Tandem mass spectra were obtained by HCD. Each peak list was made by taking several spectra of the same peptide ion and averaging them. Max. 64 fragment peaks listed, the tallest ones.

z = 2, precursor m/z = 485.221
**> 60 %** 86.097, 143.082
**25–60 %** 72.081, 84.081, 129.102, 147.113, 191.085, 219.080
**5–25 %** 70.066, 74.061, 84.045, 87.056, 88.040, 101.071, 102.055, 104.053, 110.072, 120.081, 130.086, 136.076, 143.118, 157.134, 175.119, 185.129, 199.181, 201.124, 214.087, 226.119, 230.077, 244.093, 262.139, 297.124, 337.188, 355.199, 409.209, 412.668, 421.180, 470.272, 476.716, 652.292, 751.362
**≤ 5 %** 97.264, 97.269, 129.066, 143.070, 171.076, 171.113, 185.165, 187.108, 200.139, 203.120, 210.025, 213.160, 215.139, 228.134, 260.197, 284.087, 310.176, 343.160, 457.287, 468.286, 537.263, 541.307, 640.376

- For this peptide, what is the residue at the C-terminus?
  Lysine, i.e. K.

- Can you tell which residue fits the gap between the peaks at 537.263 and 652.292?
  The spacing of 115.029 matches aspartate (D), whose residue mass is 115.027.

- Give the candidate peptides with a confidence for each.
  SMVDQFDK 0.99

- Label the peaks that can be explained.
    72.081 Imm-V
  84.045 Imm-Q-NH3
  84.081 Imm-K-NH3
  88.040 Imm-D
  101.071 Imm-Q
  104.053 Imm-M
  120.081 Imm-F
  129.102 y1-H2O
  130.086 y1-NH3
  147.113 y1
  191.085 a2
  219.080 b2
  262.139 y2
  343.160 VDQ internal
  409.209 y3
  537.263 y4
  652.292 y5
  751.362 y6